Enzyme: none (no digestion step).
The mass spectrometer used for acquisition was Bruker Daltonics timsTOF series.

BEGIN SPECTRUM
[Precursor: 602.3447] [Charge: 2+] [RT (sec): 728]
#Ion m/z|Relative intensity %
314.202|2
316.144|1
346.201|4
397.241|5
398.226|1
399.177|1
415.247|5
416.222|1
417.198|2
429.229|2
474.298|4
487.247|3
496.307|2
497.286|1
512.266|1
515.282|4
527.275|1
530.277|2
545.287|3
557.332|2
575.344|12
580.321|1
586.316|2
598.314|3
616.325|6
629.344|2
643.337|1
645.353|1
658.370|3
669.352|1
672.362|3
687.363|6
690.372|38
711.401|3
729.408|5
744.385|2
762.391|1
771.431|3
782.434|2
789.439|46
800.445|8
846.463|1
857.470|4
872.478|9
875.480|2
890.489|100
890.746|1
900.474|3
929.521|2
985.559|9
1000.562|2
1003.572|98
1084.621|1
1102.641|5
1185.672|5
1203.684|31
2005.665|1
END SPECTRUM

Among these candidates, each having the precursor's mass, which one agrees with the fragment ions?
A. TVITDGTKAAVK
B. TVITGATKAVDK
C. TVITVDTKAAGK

TVITVDTKAAGK, listed as C.

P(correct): 99%
Assigned peaks: 314.202 b3, 316.144 internal-TVD, 346.201 y4, 397.241 b4-H2O, 415.247 b4, 417.198 internal-TVDT, 429.229 internal-ITVD, 474.298 y5, 496.307 b5-H2O, 557.332 y6-H2O, 575.344 y6, 629.344 b6, 672.362 y7-H2O, 690.372 y7, 771.431 y8-H2O, 789.439 y8, 872.478 y9-H2O, 890.489 y9, 929.521 b9, 985.559 y10-H2O, 1000.562 b10, 1003.572 y10, 1084.621 y11-H2O, 1102.641 y11, 1203.684 precursor